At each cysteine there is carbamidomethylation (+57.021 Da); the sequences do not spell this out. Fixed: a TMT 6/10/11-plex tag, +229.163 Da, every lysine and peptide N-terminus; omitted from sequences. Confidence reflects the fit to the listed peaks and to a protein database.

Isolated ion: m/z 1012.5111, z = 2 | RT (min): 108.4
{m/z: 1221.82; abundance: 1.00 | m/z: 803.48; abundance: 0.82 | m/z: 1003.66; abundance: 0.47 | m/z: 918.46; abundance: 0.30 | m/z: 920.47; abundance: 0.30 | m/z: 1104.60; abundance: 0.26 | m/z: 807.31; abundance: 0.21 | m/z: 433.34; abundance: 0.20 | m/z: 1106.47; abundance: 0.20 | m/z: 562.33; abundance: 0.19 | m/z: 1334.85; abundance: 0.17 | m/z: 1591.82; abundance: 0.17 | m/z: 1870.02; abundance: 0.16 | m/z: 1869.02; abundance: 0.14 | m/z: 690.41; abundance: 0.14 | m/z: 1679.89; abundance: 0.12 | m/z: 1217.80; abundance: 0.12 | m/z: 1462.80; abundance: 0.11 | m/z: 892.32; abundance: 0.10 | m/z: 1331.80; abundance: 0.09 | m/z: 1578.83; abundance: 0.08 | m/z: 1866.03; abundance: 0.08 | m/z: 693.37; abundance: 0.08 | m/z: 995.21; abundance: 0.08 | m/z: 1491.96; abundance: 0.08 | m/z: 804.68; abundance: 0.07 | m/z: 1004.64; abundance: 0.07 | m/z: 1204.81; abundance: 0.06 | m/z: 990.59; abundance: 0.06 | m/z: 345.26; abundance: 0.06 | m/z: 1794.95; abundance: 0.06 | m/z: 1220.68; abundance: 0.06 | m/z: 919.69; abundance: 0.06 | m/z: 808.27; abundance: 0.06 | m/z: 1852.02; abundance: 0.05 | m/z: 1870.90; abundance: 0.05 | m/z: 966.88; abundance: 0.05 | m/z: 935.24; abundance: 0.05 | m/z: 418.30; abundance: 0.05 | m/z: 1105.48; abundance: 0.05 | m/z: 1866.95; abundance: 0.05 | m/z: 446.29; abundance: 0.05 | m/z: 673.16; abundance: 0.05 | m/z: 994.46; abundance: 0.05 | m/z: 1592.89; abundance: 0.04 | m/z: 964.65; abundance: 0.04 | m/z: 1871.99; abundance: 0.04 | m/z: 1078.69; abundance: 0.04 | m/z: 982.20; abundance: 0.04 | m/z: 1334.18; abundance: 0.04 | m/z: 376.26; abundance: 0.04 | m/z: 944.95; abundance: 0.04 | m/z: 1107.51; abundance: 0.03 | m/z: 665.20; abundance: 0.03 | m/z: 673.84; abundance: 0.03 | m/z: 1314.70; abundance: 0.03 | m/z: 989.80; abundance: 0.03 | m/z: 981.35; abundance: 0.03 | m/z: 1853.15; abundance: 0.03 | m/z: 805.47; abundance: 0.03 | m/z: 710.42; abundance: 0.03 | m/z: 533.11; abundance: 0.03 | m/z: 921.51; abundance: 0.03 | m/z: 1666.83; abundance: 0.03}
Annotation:
376.26 → y1 +K
433.34 → y2 +G
562.33 → y3 +E
690.41 → y4 +Q
803.48 → y5 +L
918.46 → y6 +D
1104.60 → y7 +W
1217.80 → y8 +L
1331.80 → y9 +N
1491.96 → y10 +C
1578.83 → y11 +S
1679.89 → y12 +T
345.26 → b1 +D
446.29 → b2 +T
693.37 → b4 +SC
807.31 → b5 +N
920.47 → b6 +L
1106.47 → b7 +W
1221.82 → b8 +D
1334.85 → b9 +L
1462.80 → b10 +Q
1591.82 → b11 +E
1314.70 → y9-NH3
418.30 → a2
1003.66 → p-H2O^2
808.27 → b5 iso1
921.51 → b6 iso1
1105.48 → y7 iso1
1107.51 → b7 iso1
1592.89 → b11 iso1
Interpretation: DTSCNLWDLQEGK (0.99)
Chemical formula: C81[13C]8H140N20[15N]2O29S
Precursor mass error: -0.5 ppm
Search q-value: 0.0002
Species: Paratrimastix pyriformis

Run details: The sample was obtained from Paratrimastix pyriformis. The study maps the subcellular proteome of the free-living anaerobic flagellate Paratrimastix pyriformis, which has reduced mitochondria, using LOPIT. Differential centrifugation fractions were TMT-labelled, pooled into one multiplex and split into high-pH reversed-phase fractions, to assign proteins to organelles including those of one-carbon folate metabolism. The sample was digested using trypsin. Precursors were fragmented using CID; instrument: Orbitrap Fusion. MS2 resolution: low (0.5 m/z tolerance).